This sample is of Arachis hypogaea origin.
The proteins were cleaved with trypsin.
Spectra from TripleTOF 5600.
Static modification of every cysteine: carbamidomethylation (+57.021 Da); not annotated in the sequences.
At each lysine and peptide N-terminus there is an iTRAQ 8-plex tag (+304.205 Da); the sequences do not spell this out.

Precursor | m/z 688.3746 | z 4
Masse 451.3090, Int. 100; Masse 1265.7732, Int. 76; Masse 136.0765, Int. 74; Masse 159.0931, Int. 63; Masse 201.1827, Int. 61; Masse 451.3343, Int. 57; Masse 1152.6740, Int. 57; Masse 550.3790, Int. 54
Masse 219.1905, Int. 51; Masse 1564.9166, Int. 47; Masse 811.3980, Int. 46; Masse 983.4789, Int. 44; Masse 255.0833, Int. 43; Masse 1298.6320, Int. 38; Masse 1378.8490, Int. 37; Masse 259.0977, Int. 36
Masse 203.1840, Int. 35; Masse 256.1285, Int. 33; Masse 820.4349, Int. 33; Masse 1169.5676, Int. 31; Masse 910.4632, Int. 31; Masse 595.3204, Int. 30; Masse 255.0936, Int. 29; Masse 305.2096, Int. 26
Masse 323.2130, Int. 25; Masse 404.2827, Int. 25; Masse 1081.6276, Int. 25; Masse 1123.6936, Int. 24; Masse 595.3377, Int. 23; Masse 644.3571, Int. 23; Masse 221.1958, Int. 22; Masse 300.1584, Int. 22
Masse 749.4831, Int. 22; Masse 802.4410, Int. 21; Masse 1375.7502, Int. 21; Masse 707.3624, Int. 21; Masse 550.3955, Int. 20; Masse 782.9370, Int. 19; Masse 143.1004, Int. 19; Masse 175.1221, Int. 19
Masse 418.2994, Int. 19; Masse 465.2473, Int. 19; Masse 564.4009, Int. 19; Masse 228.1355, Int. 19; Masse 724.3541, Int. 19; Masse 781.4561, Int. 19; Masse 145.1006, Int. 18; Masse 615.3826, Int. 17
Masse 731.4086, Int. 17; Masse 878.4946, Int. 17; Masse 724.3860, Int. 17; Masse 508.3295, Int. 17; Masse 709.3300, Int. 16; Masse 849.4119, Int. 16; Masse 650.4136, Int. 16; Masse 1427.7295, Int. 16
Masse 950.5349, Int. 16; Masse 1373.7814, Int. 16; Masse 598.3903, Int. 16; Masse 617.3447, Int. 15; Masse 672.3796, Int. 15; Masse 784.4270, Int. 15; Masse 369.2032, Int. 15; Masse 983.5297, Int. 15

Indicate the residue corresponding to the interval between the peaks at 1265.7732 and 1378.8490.
The peaks are 113.0758 apart, matching leucine or isoleucine (L/I) with residue mass 113.0841.

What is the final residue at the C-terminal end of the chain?
R (arginine).

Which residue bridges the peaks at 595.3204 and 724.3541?
The residue matching the gap of 129.0337 is glutamate (E), residue mass 129.0426.

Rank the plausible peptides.
KGTGEALLADFEVSEGIYSR
Confidence in the match: 99%

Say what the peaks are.
136.0765 -> imm Y, 175.1221 -> y1, 595.3204 -> y5, 724.3541 -> y6, 811.3980 -> y7, 910.4632 -> y8, 1081.6276 -> b5, 1152.6740 -> b6, 1169.5676 -> y10-NH3, 1265.7732 -> b7, 1375.7502 -> parent++, 1378.8490 -> b8, 1564.9166 -> b10

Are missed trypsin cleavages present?
1, namely after K1.

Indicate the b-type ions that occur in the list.
b5, b6, b7, b8 and b10.

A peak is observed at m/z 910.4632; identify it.
That peak, m/z 910.4632, is y8: the last 8 residues (VSEGIYSR), charge 1+.